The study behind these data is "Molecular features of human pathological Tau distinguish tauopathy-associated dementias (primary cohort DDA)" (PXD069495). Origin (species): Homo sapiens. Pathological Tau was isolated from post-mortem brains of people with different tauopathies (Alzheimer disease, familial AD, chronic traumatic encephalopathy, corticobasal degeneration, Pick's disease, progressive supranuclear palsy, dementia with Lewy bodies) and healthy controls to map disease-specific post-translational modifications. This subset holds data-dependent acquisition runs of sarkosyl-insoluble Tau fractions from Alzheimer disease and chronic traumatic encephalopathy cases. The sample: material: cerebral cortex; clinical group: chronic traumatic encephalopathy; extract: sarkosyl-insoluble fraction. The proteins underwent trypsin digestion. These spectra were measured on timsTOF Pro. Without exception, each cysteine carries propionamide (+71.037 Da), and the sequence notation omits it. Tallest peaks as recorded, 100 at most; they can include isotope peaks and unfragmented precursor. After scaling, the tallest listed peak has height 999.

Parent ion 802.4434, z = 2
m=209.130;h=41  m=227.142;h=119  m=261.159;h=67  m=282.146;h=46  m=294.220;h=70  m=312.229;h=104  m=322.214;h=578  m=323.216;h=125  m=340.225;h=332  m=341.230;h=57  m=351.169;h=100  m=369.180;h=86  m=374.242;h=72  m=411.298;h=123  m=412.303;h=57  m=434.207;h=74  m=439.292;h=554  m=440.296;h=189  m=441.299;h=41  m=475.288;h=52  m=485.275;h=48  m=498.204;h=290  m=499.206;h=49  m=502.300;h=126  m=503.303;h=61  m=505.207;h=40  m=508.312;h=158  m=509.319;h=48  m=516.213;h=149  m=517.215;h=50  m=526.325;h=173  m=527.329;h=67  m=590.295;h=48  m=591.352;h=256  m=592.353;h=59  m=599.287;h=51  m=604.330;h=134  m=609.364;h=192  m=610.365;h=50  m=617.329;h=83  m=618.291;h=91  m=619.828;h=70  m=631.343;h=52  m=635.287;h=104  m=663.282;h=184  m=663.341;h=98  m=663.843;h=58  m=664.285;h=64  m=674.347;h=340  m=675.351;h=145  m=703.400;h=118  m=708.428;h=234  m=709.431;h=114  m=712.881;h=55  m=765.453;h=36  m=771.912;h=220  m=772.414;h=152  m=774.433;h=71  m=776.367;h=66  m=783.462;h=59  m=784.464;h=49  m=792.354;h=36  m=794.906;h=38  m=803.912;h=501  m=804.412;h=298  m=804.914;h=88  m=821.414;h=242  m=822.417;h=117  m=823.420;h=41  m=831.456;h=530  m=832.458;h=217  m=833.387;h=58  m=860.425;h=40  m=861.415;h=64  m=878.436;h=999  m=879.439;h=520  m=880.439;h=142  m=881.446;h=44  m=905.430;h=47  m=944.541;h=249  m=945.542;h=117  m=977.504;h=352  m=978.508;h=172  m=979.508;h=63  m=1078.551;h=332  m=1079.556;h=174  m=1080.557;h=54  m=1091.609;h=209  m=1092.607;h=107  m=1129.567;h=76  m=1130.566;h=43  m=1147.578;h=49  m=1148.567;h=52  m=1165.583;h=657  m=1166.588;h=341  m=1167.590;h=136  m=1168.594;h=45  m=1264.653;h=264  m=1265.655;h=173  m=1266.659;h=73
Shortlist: unassigned